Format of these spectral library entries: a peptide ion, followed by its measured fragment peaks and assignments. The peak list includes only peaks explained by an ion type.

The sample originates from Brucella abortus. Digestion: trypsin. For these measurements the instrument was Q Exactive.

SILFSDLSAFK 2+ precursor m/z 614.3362
120.081(17) Imm-F
147.114(2) y1
173.129(100) a2
201.124(47) b2
233.166(12) LF-CO internal
261.160(2) LF internal
294.182(7) y2
314.209(10) b3
350.136(2) FSD internal
365.221(4) y3
452.250(13) y4
565.338(10) y5
680.360(4) y6
767.394(41) y7
914.464(44) y8
1027.548(41) y9
Chance of being right: 99%

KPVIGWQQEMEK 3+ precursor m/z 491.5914
147.113(33) y1
159.092(100) Imm-W
226.155(26) b2
258.141(35) y2-H2O
307.212(23) b3-H2O
325.225(26) b3
407.197(30) y3
438.307(33) b4
495.329(68) b5
536.241(23) y4
646.286(21) y5-H2O
647.271(37) y5-NH3
664.297(35) y5
681.410(44) b6
775.331(50) y6-NH3
792.358(14) y6
Chance of being right: 99%

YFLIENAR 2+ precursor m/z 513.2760
120.081(32) Imm-F
136.076(76) Imm-Y
158.093(5) y1-NH3
175.119(12) y1
199.181(11) LI-CO internal
227.176(8) LI internal
229.131(2) y2-NH3
233.166(5) FL-CO internal
246.157(2) y2
261.160(2) FL internal
283.145(79) a2
311.140(27) b2
343.172(5) y3-NH3
357.178(2) IEN internal
360.199(10) y3
424.224(2) b3
472.216(2) y4-NH3
489.244(32) y4
602.330(55) y5
715.411(100) y6
862.480(18) y7
Chance of being right: 99%